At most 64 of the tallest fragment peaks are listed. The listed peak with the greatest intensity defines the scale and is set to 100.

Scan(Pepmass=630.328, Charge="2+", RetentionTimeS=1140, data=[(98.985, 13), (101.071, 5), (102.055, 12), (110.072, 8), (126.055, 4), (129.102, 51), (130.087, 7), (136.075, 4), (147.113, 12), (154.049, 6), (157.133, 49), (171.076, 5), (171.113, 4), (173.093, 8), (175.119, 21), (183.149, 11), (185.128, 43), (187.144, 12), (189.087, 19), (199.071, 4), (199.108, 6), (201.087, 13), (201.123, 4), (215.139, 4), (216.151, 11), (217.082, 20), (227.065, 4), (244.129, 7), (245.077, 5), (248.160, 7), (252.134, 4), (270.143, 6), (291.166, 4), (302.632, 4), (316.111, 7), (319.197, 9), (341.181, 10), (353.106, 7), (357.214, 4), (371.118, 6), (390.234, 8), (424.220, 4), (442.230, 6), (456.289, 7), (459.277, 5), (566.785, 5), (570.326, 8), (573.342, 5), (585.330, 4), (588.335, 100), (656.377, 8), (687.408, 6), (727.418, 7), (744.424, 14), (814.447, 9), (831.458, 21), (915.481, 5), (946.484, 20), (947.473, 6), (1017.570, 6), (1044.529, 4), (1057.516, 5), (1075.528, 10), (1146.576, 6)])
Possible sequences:
* LAEDSGVPTAATK, 0.99
Modifications: none
Elemental formula: C53H90N14O21
Share of listed intensity explained: 67%
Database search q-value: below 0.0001
Species: Echinococcus multilocularis
Neutral mass: 1258.641 Da
Stretches of unproven order: L1-A2, P8-T9
Assigned peaks:
E immonium 102.055
y1-H2O 129.102
y1-NH3 130.087
y1 147.113
a2 157.133
int PT-CO 171.113
int TA 173.093
b2 185.128
int PT 199.108
int AE 201.087
int ED-CO 217.082
int ED-H2O 227.065
int SGV 244.129
int ED 245.077
y2 248.160
int PTA-H2O 252.134
int PTA 270.143
int AED 316.111
y3 319.197
int SGVP 341.181
y4 390.234
int PTAAT 442.230
y6-H2O 570.326
y6 588.335
y7 687.408
y8 744.424
y9 831.458
y10 946.484
y11-H2O 1057.516
y11 1075.528

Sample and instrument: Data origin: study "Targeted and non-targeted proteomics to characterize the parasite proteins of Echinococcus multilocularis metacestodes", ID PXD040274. Origin (species): Echinococcus multilocularis. The sample: material: metacestode vesicle tissue; method: nanoLC C18, Q Exactive, data-dependent label-free. The sample was digested using trypsin. These are HCD spectra.